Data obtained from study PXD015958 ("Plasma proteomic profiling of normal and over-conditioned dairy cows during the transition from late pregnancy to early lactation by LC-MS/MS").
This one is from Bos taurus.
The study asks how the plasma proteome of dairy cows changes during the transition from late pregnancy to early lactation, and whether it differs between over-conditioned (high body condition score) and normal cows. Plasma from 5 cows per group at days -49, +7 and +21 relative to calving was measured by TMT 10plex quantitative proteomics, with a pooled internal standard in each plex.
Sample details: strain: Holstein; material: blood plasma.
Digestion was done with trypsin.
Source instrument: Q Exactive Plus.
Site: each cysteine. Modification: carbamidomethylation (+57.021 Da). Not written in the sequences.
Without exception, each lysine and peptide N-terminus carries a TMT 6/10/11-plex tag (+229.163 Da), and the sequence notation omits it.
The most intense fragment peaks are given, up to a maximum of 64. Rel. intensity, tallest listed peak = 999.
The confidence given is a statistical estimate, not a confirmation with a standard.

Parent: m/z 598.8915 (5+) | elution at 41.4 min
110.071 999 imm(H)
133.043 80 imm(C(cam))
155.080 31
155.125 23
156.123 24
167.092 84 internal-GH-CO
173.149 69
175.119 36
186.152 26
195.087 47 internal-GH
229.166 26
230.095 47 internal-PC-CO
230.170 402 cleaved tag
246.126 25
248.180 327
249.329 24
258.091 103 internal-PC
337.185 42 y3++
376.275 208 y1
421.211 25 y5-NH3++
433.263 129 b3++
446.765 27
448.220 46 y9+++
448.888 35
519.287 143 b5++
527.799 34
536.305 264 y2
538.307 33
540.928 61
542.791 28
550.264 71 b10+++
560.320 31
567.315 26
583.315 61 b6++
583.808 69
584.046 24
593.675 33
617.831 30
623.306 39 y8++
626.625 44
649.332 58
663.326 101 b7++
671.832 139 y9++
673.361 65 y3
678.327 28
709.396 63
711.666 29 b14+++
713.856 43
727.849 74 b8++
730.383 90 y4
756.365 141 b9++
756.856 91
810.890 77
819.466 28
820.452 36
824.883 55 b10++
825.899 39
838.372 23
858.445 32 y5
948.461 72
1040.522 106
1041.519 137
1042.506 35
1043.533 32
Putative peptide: YKDGDQCEGHPCLNQGHCK
Chance of being right: 99%
Chemical formula: C116[13C]12H199N34[15N]3O39S3; Precursor mass error: +0.3 ppm; Cleavages seen: 13 of 18; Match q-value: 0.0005; Precursor neutral mass: 2989.421 Da; Residues whose order the peaks leave open: Y1-D3, G4-D5, C12-N14